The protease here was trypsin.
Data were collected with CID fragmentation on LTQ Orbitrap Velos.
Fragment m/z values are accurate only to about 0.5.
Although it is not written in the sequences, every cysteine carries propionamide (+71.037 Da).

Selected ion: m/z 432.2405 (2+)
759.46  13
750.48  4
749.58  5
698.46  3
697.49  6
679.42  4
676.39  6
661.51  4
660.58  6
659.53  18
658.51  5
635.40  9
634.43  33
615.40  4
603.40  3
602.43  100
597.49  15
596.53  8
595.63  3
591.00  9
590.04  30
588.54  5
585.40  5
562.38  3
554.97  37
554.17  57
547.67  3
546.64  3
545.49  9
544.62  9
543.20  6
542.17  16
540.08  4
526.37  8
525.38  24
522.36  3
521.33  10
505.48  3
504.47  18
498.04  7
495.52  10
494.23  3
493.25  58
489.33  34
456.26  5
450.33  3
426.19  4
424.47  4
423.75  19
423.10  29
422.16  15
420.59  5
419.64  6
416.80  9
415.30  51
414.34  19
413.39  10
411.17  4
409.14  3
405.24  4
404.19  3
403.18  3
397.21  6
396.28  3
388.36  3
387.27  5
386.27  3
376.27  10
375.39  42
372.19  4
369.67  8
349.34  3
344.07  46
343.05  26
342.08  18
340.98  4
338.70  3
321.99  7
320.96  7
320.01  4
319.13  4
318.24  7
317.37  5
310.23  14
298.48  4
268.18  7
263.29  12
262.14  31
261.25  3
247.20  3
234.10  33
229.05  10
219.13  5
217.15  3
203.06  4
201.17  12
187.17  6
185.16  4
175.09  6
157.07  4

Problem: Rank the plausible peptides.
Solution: NFLNLSR (prob. 0.95)

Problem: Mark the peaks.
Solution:
- y1, 175.09
- y4, 489.33
- y5, 602.43
- y6, 749.58
- a2, 234.10
- b2 or y2, 262.14
- y3 or y6 2+, 375.39
- y5 iso1, 603.40

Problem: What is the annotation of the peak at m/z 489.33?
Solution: m/z 489.33 represents y4, namely the last 4 residues (NLSR), charge 1+.

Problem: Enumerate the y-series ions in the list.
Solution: y1, y4, y5 and y6.

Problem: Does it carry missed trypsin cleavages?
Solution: Missed cleavages: none.